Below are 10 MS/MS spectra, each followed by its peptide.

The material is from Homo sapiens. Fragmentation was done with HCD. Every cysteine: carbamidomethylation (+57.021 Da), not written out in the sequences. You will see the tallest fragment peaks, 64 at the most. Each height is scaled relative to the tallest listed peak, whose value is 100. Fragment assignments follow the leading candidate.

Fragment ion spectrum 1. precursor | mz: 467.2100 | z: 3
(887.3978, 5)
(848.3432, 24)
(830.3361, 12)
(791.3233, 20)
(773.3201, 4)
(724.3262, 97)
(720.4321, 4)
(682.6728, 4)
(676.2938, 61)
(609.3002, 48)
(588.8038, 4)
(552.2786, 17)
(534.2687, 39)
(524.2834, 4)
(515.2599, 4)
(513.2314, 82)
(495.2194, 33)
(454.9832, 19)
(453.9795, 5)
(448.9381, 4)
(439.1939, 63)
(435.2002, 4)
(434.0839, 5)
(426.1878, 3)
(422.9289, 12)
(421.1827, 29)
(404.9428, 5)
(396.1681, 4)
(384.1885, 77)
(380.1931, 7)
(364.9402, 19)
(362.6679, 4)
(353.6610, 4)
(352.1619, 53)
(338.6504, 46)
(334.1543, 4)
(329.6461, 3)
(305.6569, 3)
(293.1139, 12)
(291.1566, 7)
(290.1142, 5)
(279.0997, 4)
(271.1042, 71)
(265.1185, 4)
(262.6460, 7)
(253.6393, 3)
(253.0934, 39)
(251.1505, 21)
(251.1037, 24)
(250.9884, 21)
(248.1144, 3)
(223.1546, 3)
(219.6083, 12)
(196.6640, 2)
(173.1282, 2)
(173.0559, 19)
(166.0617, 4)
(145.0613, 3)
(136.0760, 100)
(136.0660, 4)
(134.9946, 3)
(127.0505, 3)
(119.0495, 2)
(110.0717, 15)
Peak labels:
m/z 271.1042: y2
m/z 384.1885: y3
m/z 513.2314: y4
m/z 676.2938: y5
m/z 338.6504: y5^2
m/z 791.3233: y6
m/z 396.1681: y6^2
m/z 848.3432: y7
m/z 253.0934: b2
m/z 127.0505: b2^2
m/z 352.1619: b3
m/z 439.1939: b4
m/z 552.2786: b5
m/z 609.3002: b6
m/z 724.3262: b7
m/z 362.6679: b7^2
m/z 887.3978: b8
m/z 495.2194: y4-H2O
m/z 248.1144: y4-H2O^2
m/z 329.6461: y5-H2O^2
m/z 830.3361: y7-H2O
m/z 334.1543: b3-H2O
m/z 421.1827: b4-H2O
m/z 534.2687: b5-H2O
m/z 353.6610: b7-H2O^2
m/z 524.2834: a5
m/z 145.0613: GD-CO internal
m/z 173.0559: GD internal
m/z 223.1546: IH-CO internal
m/z 251.1037: DY-CO internal
m/z 251.1505: IH internal
m/z 265.1185: YE-CO internal
m/z 279.0997: DY internal
m/z 293.1139: YE internal
m/z 380.1931: EIH internal
m/z 110.0717: H immonium
m/z 136.0760: Y immonium
Best match: DHVSLGDYEIHD
How sure: 0.99
Next best: none close
Monoisotopic mass: 1398.6052 Da | Precursor error: +2.1 ppm | Share of listed intensity explained: 86% | Species: Homo sapiens

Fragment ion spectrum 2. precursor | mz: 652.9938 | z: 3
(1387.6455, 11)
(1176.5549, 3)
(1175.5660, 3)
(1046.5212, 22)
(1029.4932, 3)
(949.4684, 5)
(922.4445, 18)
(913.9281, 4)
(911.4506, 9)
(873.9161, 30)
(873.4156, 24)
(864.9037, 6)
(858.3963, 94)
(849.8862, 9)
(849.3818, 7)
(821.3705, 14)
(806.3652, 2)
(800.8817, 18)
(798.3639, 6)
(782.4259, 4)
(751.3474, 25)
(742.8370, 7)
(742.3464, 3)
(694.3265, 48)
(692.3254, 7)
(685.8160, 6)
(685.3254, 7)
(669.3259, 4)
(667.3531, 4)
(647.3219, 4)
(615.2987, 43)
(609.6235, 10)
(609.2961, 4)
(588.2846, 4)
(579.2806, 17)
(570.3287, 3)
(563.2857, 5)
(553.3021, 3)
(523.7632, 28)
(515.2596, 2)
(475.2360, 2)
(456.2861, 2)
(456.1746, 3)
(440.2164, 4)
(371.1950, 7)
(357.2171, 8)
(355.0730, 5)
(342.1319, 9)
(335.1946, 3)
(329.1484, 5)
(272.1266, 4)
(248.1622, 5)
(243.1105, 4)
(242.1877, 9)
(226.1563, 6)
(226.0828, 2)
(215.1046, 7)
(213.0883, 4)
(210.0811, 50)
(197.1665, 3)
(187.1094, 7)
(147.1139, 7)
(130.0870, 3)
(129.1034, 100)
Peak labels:
m/z 147.1139: y1
m/z 248.1622: y2
m/z 335.1946: y3
m/z 563.2857: y5
m/z 692.3254: y6
m/z 821.3705: y7
m/z 949.4684: y8
m/z 475.2360: y8^2
m/z 1046.5212: y9
m/z 523.7632: y9^2
m/z 1175.5660: y10
m/z 588.2846: y10^2
m/z 1387.6455: y12
m/z 694.3265: y12^2
m/z 751.3474: y13^2
m/z 800.8817: y14^2
m/z 858.3963: y15^2
m/z 922.4445: y16^2
m/z 615.2987: y16^3
m/z 242.1877: b2
m/z 357.2171: b3
m/z 456.2861: b4
m/z 570.3287: b5
m/z 911.4506: b8
m/z 129.1034: y1-H2O
m/z 130.0870: y1-NH3
m/z 1029.4932: y9-NH3
m/z 579.2806: y10-H2O^2
m/z 685.3254: y12-H2O^2
m/z 685.8160: y12-NH3^2
m/z 742.3464: y13-H2O^2
m/z 742.8370: y13-NH3^2
m/z 849.8862: y15-NH3^2
m/z 913.9281: y16-NH3^2
m/z 553.3021: b5-NH3
m/z 647.3219: precursor-NH3^3
m/z 187.1094: DV-CO internal
m/z 213.0883: PD internal
m/z 215.1046: DV internal
m/z 226.1563: PK internal
m/z 329.1484: DVN internal
m/z 342.1319: PDE internal
m/z 456.1746: NPDE internal
Best match: IKDVNPDEPKEENNSTK
How sure: 0.99
Next best: none close
Monoisotopic mass: 1955.9436 Da | Precursor error: +8.1 ppm | Share of listed intensity explained: 77% | Species: Homo sapiens

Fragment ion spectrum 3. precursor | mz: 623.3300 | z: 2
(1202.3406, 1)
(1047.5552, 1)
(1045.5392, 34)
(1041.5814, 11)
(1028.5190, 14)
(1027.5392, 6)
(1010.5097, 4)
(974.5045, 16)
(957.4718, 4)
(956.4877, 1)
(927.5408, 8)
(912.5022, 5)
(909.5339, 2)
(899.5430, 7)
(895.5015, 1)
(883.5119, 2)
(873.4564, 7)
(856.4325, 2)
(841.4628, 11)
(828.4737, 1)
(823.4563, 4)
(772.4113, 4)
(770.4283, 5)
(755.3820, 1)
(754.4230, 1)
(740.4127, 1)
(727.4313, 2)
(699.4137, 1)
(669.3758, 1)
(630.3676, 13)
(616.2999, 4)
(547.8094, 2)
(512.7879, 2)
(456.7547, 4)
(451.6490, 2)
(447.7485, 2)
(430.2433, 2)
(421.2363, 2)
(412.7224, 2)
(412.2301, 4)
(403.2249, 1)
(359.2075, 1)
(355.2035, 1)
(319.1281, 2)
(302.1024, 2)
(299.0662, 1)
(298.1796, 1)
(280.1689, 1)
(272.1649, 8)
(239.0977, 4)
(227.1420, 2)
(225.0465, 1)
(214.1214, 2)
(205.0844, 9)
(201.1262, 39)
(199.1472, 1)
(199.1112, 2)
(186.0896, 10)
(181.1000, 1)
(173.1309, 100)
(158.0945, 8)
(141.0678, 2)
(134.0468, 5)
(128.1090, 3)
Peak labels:
m/z 134.0468: y1
m/z 205.0844: y2
m/z 319.1281: y3
m/z 616.2999: y6
m/z 772.4113: y7
m/z 873.4564: y8
m/z 974.5045: y9
m/z 1045.5392: y10
m/z 201.1262: b2
m/z 272.1649: b3
m/z 630.3676: b6
m/z 828.4737: b8
m/z 927.5408: b9
m/z 1041.5814: b10
m/z 302.1024: y3-NH3
m/z 755.3820: y7-NH3
m/z 856.4325: y8-NH3
m/z 956.4877: y9-H2O
m/z 957.4718: y9-NH3
m/z 1027.5392: y10-H2O
m/z 1028.5190: y10-NH3
m/z 355.2035: b4-H2O
m/z 909.5339: b9-H2O
m/z 512.7879: b10-NH3^2
m/z 547.8094: b11-H2O^2
m/z 173.1309: a2
m/z 899.5430: a9
m/z 158.0945: NA-CO internal
m/z 181.1000: PT-H2O internal
m/z 186.0896: NA internal
m/z 199.1112: PT internal
m/z 214.1214: VN internal
m/z 280.1689: PTV-H2O internal
m/z 298.1796: PTV internal
m/z 359.2075: TTR internal
Best match: SLATTRPTVNAD
How sure: 0.99
Next best: none close
Monoisotopic mass: 1244.6361 Da | Precursor error: +7.5 ppm | Share of listed intensity explained: 82% | Species: Homo sapiens

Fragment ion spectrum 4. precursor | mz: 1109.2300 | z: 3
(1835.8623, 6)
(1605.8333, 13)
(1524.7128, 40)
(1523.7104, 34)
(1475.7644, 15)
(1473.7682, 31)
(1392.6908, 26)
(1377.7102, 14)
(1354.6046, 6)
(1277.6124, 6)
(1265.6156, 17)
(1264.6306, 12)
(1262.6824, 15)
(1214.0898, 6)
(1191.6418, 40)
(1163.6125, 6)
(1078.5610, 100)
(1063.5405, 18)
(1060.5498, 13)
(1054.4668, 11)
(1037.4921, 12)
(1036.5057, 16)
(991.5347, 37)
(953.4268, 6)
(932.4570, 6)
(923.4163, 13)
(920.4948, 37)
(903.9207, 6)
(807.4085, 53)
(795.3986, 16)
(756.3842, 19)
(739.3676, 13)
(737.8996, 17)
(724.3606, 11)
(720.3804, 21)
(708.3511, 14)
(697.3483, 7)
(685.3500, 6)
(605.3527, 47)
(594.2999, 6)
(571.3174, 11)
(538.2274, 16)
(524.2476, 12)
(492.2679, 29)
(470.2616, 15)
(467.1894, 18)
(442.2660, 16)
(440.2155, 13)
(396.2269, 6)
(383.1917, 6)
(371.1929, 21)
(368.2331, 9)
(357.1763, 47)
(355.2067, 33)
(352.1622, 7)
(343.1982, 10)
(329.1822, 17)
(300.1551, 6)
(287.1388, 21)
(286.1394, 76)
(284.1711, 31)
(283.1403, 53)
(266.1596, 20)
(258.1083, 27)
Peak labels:
m/z 284.1711: y2
m/z 355.2067: y3
m/z 492.2679: y4
m/z 605.3527: y5
m/z 720.3804: y6
m/z 807.4085: y7
m/z 920.4948: y8
m/z 991.5347: y9
m/z 1078.5610: y10
m/z 1191.6418: y11
m/z 1262.6824: y12
m/z 1473.7682: y14
m/z 266.1596: y2-H2O
m/z 1060.5498: y10-H2O
m/z 1835.8623: b18-NH3
m/z 258.1083: ADA internal
m/z 283.1403: PNA internal
m/z 286.1394: VAD internal
m/z 300.1551: DAL internal
m/z 329.1822: LTN internal
m/z 343.1982: ALSA internal
m/z 352.1622: HVD internal
m/z 357.1763: VADA internal
m/z 371.1929: ADAL internal
m/z 467.1894: HVDD internal
Best match: GKKVADALTNAVAHVDDM(+15.99)PNALSALSDLHAHK
How sure: 0.90
Next best: none close
Monoisotopic mass: 3324.6885 Da | Precursor error: -6.1 ppm | Share of listed intensity explained: 61% | Species: Homo sapiens

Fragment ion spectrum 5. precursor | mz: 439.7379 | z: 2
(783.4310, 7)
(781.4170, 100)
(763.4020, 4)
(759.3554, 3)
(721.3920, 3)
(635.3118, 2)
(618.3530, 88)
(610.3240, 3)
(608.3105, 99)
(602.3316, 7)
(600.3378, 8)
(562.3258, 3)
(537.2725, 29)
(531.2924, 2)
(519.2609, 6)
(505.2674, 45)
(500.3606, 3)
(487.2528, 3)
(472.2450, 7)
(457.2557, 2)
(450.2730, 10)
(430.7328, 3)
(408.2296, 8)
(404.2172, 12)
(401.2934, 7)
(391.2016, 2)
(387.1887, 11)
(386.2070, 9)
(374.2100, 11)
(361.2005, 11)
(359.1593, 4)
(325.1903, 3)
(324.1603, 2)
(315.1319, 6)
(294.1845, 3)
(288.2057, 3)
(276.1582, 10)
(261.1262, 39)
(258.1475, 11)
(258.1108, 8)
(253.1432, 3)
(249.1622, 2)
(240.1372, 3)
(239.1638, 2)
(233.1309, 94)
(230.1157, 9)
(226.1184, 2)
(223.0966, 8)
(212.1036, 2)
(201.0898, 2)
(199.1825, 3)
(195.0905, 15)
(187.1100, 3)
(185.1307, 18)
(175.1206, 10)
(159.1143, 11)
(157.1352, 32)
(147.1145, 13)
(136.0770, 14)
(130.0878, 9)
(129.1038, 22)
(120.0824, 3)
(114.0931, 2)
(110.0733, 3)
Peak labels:
m/z 147.1145: y1
m/z 276.1582: y2
m/z 404.2172: y3
m/z 505.2674: y4
m/z 618.3530: y5
m/z 781.4170: y6
m/z 261.1262: b2
m/z 374.2100: b3
m/z 129.1038: y1-H2O
m/z 130.0878: y1-NH3
m/z 258.1475: y2-H2O
m/z 386.2070: y3-H2O
m/z 387.1887: y3-NH3
m/z 487.2528: y4-H2O
m/z 600.3378: y5-H2O
m/z 763.4020: y6-H2O
m/z 233.1309: a2
m/z 430.7328: precursor-H2O^2
m/z 212.1036: TQ-H2O internal
m/z 230.1157: TQ internal
m/z 258.1108: QE internal
m/z 359.1593: TQE internal
m/z 472.2450: LTQE internal
m/z 136.0770: Y immonium
Best match: PYLTQEK
How sure: 0.99
Next best: none close
Monoisotopic mass: 877.4545 Da | Precursor error: +7.6 ppm | Share of listed intensity explained: 61%

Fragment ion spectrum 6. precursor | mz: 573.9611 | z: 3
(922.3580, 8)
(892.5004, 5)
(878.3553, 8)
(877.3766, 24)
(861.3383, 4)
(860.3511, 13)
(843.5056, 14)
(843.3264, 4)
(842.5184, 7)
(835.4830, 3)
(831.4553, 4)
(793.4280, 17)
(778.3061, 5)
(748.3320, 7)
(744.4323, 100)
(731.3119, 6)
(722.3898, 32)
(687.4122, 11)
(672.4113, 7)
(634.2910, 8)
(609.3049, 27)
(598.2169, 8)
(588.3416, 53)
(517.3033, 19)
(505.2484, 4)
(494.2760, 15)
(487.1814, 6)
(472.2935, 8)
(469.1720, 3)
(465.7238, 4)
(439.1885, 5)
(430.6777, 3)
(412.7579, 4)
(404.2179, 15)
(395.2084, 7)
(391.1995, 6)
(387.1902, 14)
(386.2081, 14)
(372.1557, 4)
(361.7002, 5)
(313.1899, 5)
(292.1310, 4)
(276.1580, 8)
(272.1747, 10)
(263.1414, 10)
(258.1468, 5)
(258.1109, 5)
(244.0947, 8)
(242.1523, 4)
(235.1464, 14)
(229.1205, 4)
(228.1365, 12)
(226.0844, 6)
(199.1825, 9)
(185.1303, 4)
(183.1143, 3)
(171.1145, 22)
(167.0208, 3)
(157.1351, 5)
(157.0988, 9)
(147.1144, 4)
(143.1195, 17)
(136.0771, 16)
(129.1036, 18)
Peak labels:
m/z 147.1144: y1
m/z 276.1580: y2
m/z 404.2179: y3
m/z 517.3033: y4
m/z 588.3416: y5
m/z 687.4122: y6
m/z 744.4323: y7
m/z 843.5056: y8
m/z 263.1414: b2
m/z 391.1995: b3
m/z 505.2484: b4
m/z 634.2910: b5
m/z 748.3320: b6
m/z 877.3766: b7
m/z 129.1036: y1-H2O
m/z 258.1468: y2-H2O
m/z 386.2081: y3-H2O
m/z 387.1902: y3-NH3
m/z 731.3119: b6-NH3
m/z 860.3511: b7-NH3
m/z 235.1464: a2
m/z 143.1195: VA-CO internal
m/z 157.0988: VG internal
m/z 157.1351: AI-CO internal
m/z 171.1145: VA internal
m/z 185.1303: AI internal
m/z 226.0844: NE-H2O internal
m/z 228.1365: GVA internal
m/z 229.1205: EV internal
m/z 242.1523: IQ internal
m/z 244.0947: NE internal
m/z 258.1109: QE internal
m/z 292.1310: YQ internal
m/z 313.1899: AIQ internal
m/z 372.1557: QNE internal
m/z 487.1814: NENE internal
m/z 136.0771: Y immonium
Best match: VYQNENEVGVAIQEK
How sure: 0.99
Next best: none close
Monoisotopic mass: 1718.8475 Da | Precursor error: +8.1 ppm | Share of listed intensity explained: 69% | Species: Homo sapiens

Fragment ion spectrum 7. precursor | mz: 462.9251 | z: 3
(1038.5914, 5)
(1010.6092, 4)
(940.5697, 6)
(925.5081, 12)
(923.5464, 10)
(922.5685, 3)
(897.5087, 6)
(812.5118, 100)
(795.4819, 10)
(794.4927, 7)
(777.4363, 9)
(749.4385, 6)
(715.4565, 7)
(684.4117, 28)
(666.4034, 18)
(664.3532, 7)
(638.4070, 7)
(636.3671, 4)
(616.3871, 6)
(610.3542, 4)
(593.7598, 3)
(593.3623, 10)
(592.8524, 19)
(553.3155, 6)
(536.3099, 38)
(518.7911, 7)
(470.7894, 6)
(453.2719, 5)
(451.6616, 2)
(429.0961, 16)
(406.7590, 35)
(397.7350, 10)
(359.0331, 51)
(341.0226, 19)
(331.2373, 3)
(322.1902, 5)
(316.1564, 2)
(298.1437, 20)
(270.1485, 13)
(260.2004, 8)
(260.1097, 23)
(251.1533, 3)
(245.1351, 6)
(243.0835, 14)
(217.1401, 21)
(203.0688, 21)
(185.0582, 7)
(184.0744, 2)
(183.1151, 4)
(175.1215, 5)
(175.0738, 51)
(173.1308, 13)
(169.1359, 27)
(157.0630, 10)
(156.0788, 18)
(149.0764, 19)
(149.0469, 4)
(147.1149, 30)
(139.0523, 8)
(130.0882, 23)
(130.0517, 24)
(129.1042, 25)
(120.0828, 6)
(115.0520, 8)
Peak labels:
m/z 147.1149: y1
m/z 260.2004: y2
m/z 616.3871: y5
m/z 715.4565: y6
m/z 812.5118: y7
m/z 406.7590: y7^2
m/z 940.5697: y8
m/z 470.7894: y8^2
m/z 536.3099: y9^2
m/z 592.8524: y10^2
m/z 130.0882: y1-NH3
m/z 794.4927: y7-H2O
m/z 795.4819: y7-NH3
m/z 922.5685: y8-H2O
m/z 923.5464: y8-NH3
Best match: (+42.01)-CIMQPVKDLLK
How sure: 0.99
Next best: none close
Monoisotopic mass: 1385.7411 Da | Precursor error: +8.9 ppm | Share of listed intensity explained: 34% | Species: Homo sapiens

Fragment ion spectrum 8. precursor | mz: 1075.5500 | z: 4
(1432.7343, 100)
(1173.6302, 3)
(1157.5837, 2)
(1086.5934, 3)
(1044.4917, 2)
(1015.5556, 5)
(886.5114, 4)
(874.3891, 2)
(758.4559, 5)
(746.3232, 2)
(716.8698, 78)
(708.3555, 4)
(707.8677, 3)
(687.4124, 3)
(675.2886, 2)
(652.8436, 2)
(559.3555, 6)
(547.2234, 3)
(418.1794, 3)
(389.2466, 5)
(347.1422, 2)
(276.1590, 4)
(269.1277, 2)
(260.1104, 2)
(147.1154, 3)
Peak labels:
m/z 147.1154: y1
m/z 276.1590: y2
m/z 389.2466: y3
m/z 559.3555: y5
m/z 687.4124: y6
m/z 758.4559: y7
m/z 886.5114: y8
m/z 1015.5556: y9
m/z 1086.5934: y10
m/z 1173.6302: y11
m/z 652.8436: y12^2
m/z 1432.7343: y14
m/z 716.8698: y14^2
m/z 707.8677: y14-H2O^2
m/z 708.3555: y14-NH3^2
m/z 260.1104: AGM internal
m/z 347.1422: AGMS internal
Best match: (+42.01)-LWMRVWSRNEDITEPQSILAAAEKAGMSAEQAQGLLEK
How sure: 0.90
Next best: none close
Monoisotopic mass: 4298.1464 Da | Precursor error: +5.7 ppm | Share of listed intensity explained: 93% | Species: Homo sapiens

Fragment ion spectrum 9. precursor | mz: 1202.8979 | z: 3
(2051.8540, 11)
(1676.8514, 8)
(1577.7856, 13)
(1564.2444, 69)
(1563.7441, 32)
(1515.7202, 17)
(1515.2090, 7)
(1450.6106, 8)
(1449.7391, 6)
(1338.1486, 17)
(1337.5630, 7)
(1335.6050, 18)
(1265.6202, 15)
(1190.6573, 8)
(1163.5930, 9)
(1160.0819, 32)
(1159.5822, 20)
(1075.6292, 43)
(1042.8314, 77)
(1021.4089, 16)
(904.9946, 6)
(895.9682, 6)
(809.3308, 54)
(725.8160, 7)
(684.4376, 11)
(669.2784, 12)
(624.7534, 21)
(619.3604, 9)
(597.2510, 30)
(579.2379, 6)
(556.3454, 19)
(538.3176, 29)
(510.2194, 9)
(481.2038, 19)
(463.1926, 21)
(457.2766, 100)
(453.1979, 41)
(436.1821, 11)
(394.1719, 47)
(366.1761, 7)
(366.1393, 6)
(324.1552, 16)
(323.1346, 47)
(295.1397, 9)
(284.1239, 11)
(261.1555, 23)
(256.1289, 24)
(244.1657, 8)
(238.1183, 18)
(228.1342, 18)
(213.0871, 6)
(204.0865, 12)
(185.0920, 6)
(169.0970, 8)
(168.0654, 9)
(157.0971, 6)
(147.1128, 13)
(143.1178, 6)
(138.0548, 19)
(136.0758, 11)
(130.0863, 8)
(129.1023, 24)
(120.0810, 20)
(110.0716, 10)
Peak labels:
m/z 147.1128: y1
m/z 261.1555: y2
m/z 457.2766: y4
m/z 556.3454: y5
m/z 684.4376: y6
m/z 1075.6292: y9
m/z 538.3176: y9^2
m/z 1190.6573: y10
m/z 1577.7856: y13
m/z 1676.8514: y14
m/z 1159.5822: y21^2
m/z 1265.6202: y23^2
m/z 1515.2090: y28^2
m/z 1563.7441: y29^2
m/z 323.1346: b3
m/z 394.1719: b4
m/z 481.2038: b5
m/z 129.1023: y1-H2O
m/z 130.0863: y1-NH3
m/z 463.1926: b5-H2O
m/z 295.1397: a3
m/z 366.1761: a4
m/z 157.0971: SP-CO internal
m/z 169.0970: PA internal
m/z 185.0920: SP internal
m/z 213.0871: PD internal
m/z 238.1183: PAS-H2O internal
m/z 256.1289: PAS internal
m/z 324.1552: PPE internal
m/z 453.1979: PPEE internal
m/z 510.2194: PPEEG internal
m/z 597.2510: PPEEGS internal
m/z 619.3604: PFFKV internal
m/z 120.0810: F immonium
m/z 1160.0819: y21^2 isotope
m/z 1515.7202: y28^2 isotope
m/z 1564.2444: y29^2 isotope
Best match: (-17.03)-QNPASPPEEGSPDPDSTGALVEEEDPFFKVPVNK
How sure: 0.90
Next best: none close
Monoisotopic mass: 3605.6686 Da | Precursor error: +0.9 ppm | Share of listed intensity explained: 67% | Species: Homo sapiens

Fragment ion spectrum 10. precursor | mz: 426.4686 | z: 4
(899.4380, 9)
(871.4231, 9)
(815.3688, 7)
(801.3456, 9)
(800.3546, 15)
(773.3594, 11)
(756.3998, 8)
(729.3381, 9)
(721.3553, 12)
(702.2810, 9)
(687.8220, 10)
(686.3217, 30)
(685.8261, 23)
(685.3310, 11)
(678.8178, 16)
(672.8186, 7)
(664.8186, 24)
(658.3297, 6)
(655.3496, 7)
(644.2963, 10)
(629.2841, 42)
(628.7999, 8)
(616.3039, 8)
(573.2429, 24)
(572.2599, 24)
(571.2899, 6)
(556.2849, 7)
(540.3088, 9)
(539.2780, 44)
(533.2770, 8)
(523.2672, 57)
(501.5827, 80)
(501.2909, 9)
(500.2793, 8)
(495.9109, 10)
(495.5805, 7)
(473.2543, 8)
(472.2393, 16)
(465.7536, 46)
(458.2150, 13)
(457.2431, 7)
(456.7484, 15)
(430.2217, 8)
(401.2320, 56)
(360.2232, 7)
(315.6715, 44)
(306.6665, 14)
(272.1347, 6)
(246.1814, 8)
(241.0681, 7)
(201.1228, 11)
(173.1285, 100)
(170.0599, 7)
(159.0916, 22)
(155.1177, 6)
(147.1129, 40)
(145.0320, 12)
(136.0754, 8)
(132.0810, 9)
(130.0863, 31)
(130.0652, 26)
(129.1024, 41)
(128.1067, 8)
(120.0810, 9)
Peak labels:
m/z 147.1129: y1
m/z 246.1814: y2
m/z 360.2232: y3
m/z 401.2320: y7^2
m/z 465.7536: y8^2
m/z 523.2672: y9^2
m/z 616.3039: y10^2
m/z 501.5827: y12^3
m/z 539.2780: y13^3
m/z 201.1228: b2
m/z 658.3297: b5
m/z 773.3594: b6
m/z 729.3381: b12^2
m/z 129.1024: y1-H2O
m/z 130.0863: y1-NH3
m/z 457.2431: y4-H2O
m/z 456.7484: y8-H2O^2
m/z 664.8186: y11-H2O^2
m/z 173.1285: a2
m/z 272.1347: RD internal
m/z 458.2150: RDW internal
m/z 573.2429: RDWD internal
m/z 159.0916: W immonium
Best match: SIRDWDEIRGDNVK
How sure: 0.99
Next best: none close
Monoisotopic mass: 1701.8434 Da | Precursor error: +1.1 ppm | Share of listed intensity explained: 57% | Species: Homo sapiens